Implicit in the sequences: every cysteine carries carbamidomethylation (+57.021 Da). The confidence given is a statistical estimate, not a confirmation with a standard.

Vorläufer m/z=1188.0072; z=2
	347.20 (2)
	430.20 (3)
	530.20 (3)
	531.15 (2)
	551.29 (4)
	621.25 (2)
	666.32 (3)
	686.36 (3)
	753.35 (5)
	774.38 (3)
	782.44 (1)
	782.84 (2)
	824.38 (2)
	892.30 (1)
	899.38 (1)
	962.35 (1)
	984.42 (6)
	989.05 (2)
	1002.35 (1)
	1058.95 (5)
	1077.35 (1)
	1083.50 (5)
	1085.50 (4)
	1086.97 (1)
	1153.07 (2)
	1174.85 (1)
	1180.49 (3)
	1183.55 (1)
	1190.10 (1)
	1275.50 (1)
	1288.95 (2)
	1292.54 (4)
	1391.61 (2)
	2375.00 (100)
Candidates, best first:
1. CVSTGCDEANVVVCASDGFATR, 0.90
Mass error: +0.4 ppm
Intensity explained: 76%
Bonds covered: 7 of 21
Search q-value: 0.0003
Protein's organism: Caulobacter vibrioides
Measured neutral mass: 2374.000 Da
Ion assignments: 347.20 = y3, 551.29 = y5, 666.32 = y6, 753.35 = y7, 824.38 = y8, 984.42 = y9, 1083.50 = y10, 1292.54 = b12, 1391.61 = b13, 962.35 = b9-18, 1077.35 = b10-17, 1275.50 = b12-17, 2375.00 = parent

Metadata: The sample is from Caulobacter vibrioides NA1000. Experimental condition: strain: NA1000; medium: PYE. Cleaved with trypsin. Analysis was carried out on timsTOF Pro.